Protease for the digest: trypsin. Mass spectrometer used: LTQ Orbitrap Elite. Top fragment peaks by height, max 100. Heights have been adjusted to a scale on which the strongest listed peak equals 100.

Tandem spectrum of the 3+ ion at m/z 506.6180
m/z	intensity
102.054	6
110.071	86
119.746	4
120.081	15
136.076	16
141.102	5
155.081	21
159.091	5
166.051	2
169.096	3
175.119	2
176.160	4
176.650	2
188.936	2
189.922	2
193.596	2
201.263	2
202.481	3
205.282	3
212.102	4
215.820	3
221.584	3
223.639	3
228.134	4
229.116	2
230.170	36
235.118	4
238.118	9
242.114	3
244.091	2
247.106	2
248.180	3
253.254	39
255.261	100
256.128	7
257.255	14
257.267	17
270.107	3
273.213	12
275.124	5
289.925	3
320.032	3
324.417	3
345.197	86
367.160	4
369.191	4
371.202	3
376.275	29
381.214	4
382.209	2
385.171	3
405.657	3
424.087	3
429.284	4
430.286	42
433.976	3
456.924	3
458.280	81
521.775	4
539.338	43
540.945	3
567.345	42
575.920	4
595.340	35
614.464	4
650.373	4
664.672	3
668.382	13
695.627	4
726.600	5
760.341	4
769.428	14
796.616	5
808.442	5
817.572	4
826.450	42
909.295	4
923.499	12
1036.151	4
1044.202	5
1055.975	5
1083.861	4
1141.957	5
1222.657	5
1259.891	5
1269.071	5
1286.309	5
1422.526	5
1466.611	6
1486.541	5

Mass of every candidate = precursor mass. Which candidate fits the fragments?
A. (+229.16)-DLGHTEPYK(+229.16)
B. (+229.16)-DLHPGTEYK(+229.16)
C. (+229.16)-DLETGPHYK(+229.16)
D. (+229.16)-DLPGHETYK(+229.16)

Best fit: B
Ion matches (b and y): 4 for A, 9 for B, 4 for C and 5 for D.

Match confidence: 99%
Labelled peaks:
* 376.275 = y1
* 539.338 = y2
* 668.382 = y3
* 769.428 = y4
* 826.450 = y5
* 923.499 = y6
* 345.197 = b1
* 458.280 = b2
* 595.340 = b3
* 650.373 = y3-H2O
* 808.442 = y5-H2O
* 521.775 = y7-H2O 2+
* 430.286 = a2
* 567.345 = a3
* 155.081 = internal PG
* 235.118 = internal HP
* 238.118 = internal PGT-H2O
* 256.128 = internal PGT
* 385.171 = internal PGTE
* 102.054 = immonium E
* 110.071 = immonium H
* 136.076 = immonium Y
* 230.170 = tag ion